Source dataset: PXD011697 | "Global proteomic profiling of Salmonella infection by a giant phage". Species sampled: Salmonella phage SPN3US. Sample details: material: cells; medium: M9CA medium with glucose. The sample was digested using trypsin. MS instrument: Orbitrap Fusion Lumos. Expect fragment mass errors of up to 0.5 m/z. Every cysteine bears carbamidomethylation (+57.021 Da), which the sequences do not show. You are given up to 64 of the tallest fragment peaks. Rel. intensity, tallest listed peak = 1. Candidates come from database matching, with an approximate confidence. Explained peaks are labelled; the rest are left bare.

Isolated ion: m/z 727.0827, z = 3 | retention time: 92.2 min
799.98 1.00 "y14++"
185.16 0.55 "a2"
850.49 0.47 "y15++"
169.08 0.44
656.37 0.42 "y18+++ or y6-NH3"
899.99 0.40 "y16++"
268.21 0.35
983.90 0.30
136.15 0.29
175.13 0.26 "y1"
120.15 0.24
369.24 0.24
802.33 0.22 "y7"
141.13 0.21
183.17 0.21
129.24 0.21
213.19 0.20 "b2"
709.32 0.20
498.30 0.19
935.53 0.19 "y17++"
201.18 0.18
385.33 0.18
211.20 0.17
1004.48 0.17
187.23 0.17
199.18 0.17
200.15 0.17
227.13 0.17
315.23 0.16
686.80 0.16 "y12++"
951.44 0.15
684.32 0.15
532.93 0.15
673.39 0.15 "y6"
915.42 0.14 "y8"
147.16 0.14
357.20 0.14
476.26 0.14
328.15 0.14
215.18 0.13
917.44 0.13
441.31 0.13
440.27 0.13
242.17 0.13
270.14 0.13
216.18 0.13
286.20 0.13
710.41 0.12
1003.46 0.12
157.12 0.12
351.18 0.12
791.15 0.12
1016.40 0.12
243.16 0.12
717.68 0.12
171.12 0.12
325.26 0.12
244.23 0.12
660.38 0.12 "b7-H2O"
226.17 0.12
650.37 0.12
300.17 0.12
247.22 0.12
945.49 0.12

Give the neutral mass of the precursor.
That works out to 2178.226 Da: (m/z − 1.00728) × 3.

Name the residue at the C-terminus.
Arginine [R].

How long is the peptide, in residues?
Its length is 20 residues.

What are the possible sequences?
{"IVPAVTPETLDKIEQLTGVR": "99%"}

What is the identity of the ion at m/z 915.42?
What appears at m/z 915.42 is y8, namely the last 8 residues (IEQLTGVR), charge 1+.

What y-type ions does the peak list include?
y1, y6, y7, y8, y12, y14, y15, y16 and y17.

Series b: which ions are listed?
b2.

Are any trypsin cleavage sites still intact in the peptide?
1 skipped, after K12.